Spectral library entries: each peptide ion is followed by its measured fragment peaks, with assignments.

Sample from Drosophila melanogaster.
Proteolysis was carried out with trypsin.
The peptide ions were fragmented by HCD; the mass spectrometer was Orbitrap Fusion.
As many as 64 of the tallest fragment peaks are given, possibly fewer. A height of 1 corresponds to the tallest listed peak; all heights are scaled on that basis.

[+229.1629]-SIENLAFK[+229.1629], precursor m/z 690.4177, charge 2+
120.081 Th / 0.08 F immonium
136.075 Th / 0.06
173.149 Th / 0.04
175.119 Th / 0.12
176.159 Th / 0.06
186.153 Th / 0.04
188.159 Th / 0.07
230.170 Th / 1.00 whole tag
248.180 Th / 0.16
273.212 Th / 0.05
289.207 Th / 0.08 a1
315.259 Th / 0.05
317.201 Th / 0.28 b1
343.253 Th / 0.08
376.275 Th / 0.58 y1
377.217 Th / 0.04
402.290 Th / 0.10 a2
409.229 Th / 0.05
426.290 Th / 0.04
430.285 Th / 0.15 b2
442.322 Th / 0.06
463.307 Th / 0.04
489.358 Th / 0.13
523.343 Th / 0.25 y2
531.333 Th / 0.05 a3
559.327 Th / 0.20 b3
571.362 Th / 0.04
592.312 Th / 0.06
594.380 Th / 0.23 y3
602.296 Th / 0.06
618.401 Th / 0.08
620.307 Th / 0.15
645.374 Th / 0.05 a4
653.354 Th / 0.08
668.355 Th / 0.04
673.370 Th / 0.30 b4
681.412 Th / 0.04 precursor-H2O 2+
681.911 Th / 0.07
682.406 Th / 0.07
705.396 Th / 0.07
707.464 Th / 0.09 y4
733.392 Th / 0.12
758.459 Th / 0.10 a5
786.455 Th / 0.21 b5
815.434 Th / 0.17
821.506 Th / 0.12 y5
857.490 Th / 0.19 b6
865.434 Th / 0.09
886.471 Th / 0.07
950.548 Th / 0.09 y6
1004.558 Th / 0.06 b7
1015.514 Th / 0.07
1016.516 Th / 0.08
1063.635 Th / 0.05 y7
1064.633 Th / 0.06 y7 iso1
1144.593 Th / 0.05
1150.661 Th / 0.07
1151.670 Th / 0.07
1205.679 Th / 0.04
1207.684 Th / 0.04
1221.702 Th / 0.09
1222.701 Th / 0.25
1224.708 Th / 0.25
1225.711 Th / 0.25
Confidence in the match: high

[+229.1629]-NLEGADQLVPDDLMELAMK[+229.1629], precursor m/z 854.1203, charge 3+
120.081 Th / 0.03
133.061 Th / 0.05
159.092 Th / 0.03
185.092 Th / 0.03 int. PD-CO
187.071 Th / 0.03 int. EG
213.087 Th / 0.07 int. PD
230.170 Th / 0.36 whole tag
244.093 Th / 0.24 int. DQ
248.181 Th / 0.03
256.129 Th / 0.03
261.090 Th / 0.06 int. ME
322.184 Th / 0.04
328.114 Th / 0.65 int. PDD
329.238 Th / 0.03
344.213 Th / 0.11 b1
357.703 Th / 0.07
372.151 Th / 0.03 int. GADQ
374.174 Th / 0.04 int. LME
376.276 Th / 0.59 y1
395.193 Th / 0.04
400.276 Th / 0.03
413.203 Th / 0.18
415.216 Th / 0.04
429.302 Th / 0.05 a2
439.146 Th / 0.03
441.198 Th / 0.21 int. PDDL
457.297 Th / 0.17 b2
489.360 Th / 0.03
491.302 Th / 0.03
496.240 Th / 0.12
507.316 Th / 0.60 y2
535.788 Th / 0.07
544.244 Th / 0.03
558.345 Th / 0.03 a3
572.238 Th / 0.08 int. PDDLM
576.392 Th / 0.03
578.353 Th / 0.60 y3
586.340 Th / 0.41 b3
627.330 Th / 0.03
643.361 Th / 0.29 b4
671.430 Th / 0.03
673.286 Th / 0.03
683.271 Th / 0.03
686.404 Th / 0.06 a5
691.438 Th / 0.31 y4
696.387 Th / 0.03 b5-H2O
701.281 Th / 0.13 int. PDDLME
714.399 Th / 0.37 b5
802.470 Th / 0.04 y5-H2O
814.366 Th / 0.03
820.480 Th / 0.24 y5
829.426 Th / 0.60 b6
846.453 Th / 0.08
929.490 Th / 0.12 a7
951.521 Th / 0.16 y6
957.484 Th / 1.00 b7
1042.573 Th / 0.11 a8
1064.604 Th / 0.05 y7
1070.568 Th / 0.55 b8
1141.641 Th / 0.04 a9
1169.636 Th / 0.42 b9
1179.632 Th / 0.04 y8
1391.711 Th / 0.22 y10
1392.714 Th / 0.28 y10 iso1
Confidence in the match: high

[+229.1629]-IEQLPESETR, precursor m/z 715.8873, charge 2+
158.092 Th / 0.11 y1-NH3
172.060 Th / 0.04
175.119 Th / 0.41 y1
176.159 Th / 0.05
186.153 Th / 0.04
188.159 Th / 0.07
199.107 Th / 0.05 int. PE-CO
217.081 Th / 0.04 int. ES
227.102 Th / 0.13 int. PE
230.170 Th / 1.00 whole tag
240.097 Th / 0.05 int. EQ-H2O
248.180 Th / 0.04
258.108 Th / 0.06 int. EQ
259.139 Th / 0.16 y2-NH3
276.166 Th / 0.81 y2
296.123 Th / 0.07 int. PES-H2O
300.118 Th / 0.04
304.161 Th / 0.04
314.134 Th / 0.09 int. PES
315.258 Th / 0.34 a1
343.253 Th / 0.34 b1
376.275 Th / 0.06
425.166 Th / 0.05
443.176 Th / 0.09 int. PESE
444.301 Th / 0.09 a2
472.296 Th / 0.44 b2
475.213 Th / 0.05 y4-NH3
489.322 Th / 0.07
492.240 Th / 0.38 y4
526.213 Th / 0.04
544.224 Th / 0.04 int. PESET
572.359 Th / 0.18 a3
600.354 Th / 0.97 b3
658.303 Th / 0.07
683.298 Th / 0.04
683.359 Th / 0.06
685.443 Th / 0.24 a4
693.872 Th / 0.04
701.309 Th / 0.20 y6-NH3
706.882 Th / 0.10 precursor-H2O 2+
713.438 Th / 0.86 b4
718.335 Th / 0.46 y6
762.325 Th / 0.05
814.392 Th / 0.04 y7-NH3
831.419 Th / 0.19 y7
875.409 Th / 0.07
911.538 Th / 0.07 a6
939.533 Th / 0.19 b6
941.466 Th / 0.06 y8-H2O
942.451 Th / 0.07 y8-NH3
959.477 Th / 0.26 y8
1004.451 Th / 0.05
1008.554 Th / 0.04 b7-H2O
1026.565 Th / 0.10 b7
1070.509 Th / 0.08 y9-H2O
1088.519 Th / 0.45 y9
1127.611 Th / 0.05 a8
1155.607 Th / 0.15 b8
1201.603 Th / 0.16
1255.616 Th / 0.10
1258.622 Th / 0.07
1272.640 Th / 0.36
1273.640 Th / 0.74
1275.647 Th / 0.43
Confidence in the match: high

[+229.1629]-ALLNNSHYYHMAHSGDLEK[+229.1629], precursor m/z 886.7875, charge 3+
136.075 Th / 0.08 Y immonium
193.108 Th / 0.08
209.103 Th / 0.12 int. AH
225.098 Th / 0.10 int. SH
230.170 Th / 0.86 whole tag
269.106 Th / 0.13 int. HM
273.134 Th / 0.15 int. HY-CO
273.212 Th / 0.19 a1
301.129 Th / 0.21 int. HY
301.206 Th / 0.43 b1
322.132 Th / 0.13
340.143 Th / 0.12 int. HMA
368.137 Th / 0.07
376.274 Th / 0.59 y1
386.295 Th / 0.10 a2
397.145 Th / 0.07 int. HSGD
414.290 Th / 0.46 b2
432.169 Th / 0.13 int. YHM
464.191 Th / 0.15 int. HYY
467.765 Th / 0.08
476.281 Th / 0.43
481.273 Th / 0.25 b7-H2O 2+
490.278 Th / 0.75 b7 2+
505.317 Th / 0.29 y2
507.773 Th / 0.09 y7 2+
527.374 Th / 0.32 b3
557.812 Th / 0.19
571.810 Th / 0.61 b8 2+
618.401 Th / 0.71 y3
639.344 Th / 0.14
641.417 Th / 0.35 b4
653.341 Th / 0.38 b9 2+
677.341 Th / 0.09 y10 2+
707.873 Th / 0.33
708.375 Th / 0.37
721.871 Th / 0.32 b10 2+
722.372 Th / 0.38 b10 2+ iso1
727.465 Th / 0.09 a5
733.427 Th / 0.15 y4
755.459 Th / 0.43 b5
773.894 Th / 0.07
787.391 Th / 0.11 b11 2+
787.892 Th / 0.14 b11 2+ iso1
790.449 Th / 0.53 y5
814.496 Th / 0.20 a6
822.909 Th / 0.12 b12 2+
823.411 Th / 0.14 b12 2+ iso1
824.480 Th / 0.23 b6-H2O
842.491 Th / 1.00 b6
859.470 Th / 0.08 y6-H2O
877.481 Th / 0.99 y6
951.555 Th / 0.23 a7
961.539 Th / 0.09 b7-H2O
979.550 Th / 0.54 b7
996.528 Th / 0.07 y7-H2O
1014.539 Th / 0.60 y7
1085.576 Th / 0.52 y8
1114.617 Th / 0.13 a8
1142.611 Th / 0.30 b8
1216.616 Th / 0.24 y9
1251.615 Th / 0.07
1277.680 Th / 0.07 a9
1305.675 Th / 0.21 b9
1353.674 Th / 0.14 y10
Confidence in the match: high

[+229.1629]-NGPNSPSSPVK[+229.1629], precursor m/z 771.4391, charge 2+
173.150 Th / 0.05
175.157 Th / 0.04
176.160 Th / 0.07
186.153 Th / 0.04
188.160 Th / 0.07
230.170 Th / 1.00 whole tag
247.197 Th / 0.06
248.181 Th / 0.03
254.114 Th / 0.03
299.135 Th / 0.03 int. PNS
316.218 Th / 0.16 a1
344.213 Th / 0.53 b1
373.240 Th / 0.09 a2
376.276 Th / 0.70 y1
401.235 Th / 0.35 b2
475.344 Th / 0.05 y2
498.288 Th / 0.04 b3
515.314 Th / 0.03
567.310 Th / 0.03
572.398 Th / 0.72 y3
584.336 Th / 0.07 a4
595.304 Th / 0.04 b4-NH3
612.331 Th / 0.28 b4
654.341 Th / 0.05
659.430 Th / 0.26 y4
671.368 Th / 0.30 a5
681.353 Th / 0.06 b5-H2O
682.332 Th / 0.04 b5-NH3
686.390 Th / 0.03
688.396 Th / 0.04
699.363 Th / 0.41 b5
746.462 Th / 0.10 y5
754.421 Th / 0.04
756.435 Th / 0.03
756.936 Th / 0.05
762.434 Th / 0.08 precursor-H2O 2+
762.929 Th / 0.33 precursor-NH3 2+
763.428 Th / 0.45 precursor-NH3 2+ iso1
825.504 Th / 0.03 y6-H2O
843.515 Th / 0.61 y6
855.454 Th / 0.05 a7
883.449 Th / 0.12 b7
930.547 Th / 0.15 y7
942.486 Th / 0.12 a8
952.470 Th / 0.07 b8-H2O
970.480 Th / 0.22 b8
1041.540 Th / 0.03
1138.608 Th / 0.05 a10
1139.611 Th / 0.05 a10 iso1
1141.643 Th / 0.09 y9
1142.646 Th / 0.11 y9 iso1
1166.602 Th / 0.08 b10
1167.605 Th / 0.09 b10 iso1
1184.615 Th / 0.03
1198.665 Th / 0.13 y10
1199.668 Th / 0.15 y10 iso1
1312.708 Th / 0.06
1313.711 Th / 0.08
1366.727 Th / 0.05
1367.724 Th / 0.09
1369.728 Th / 0.08
1383.745 Th / 0.11
1384.746 Th / 0.29
1385.748 Th / 0.31
Confidence in the match: high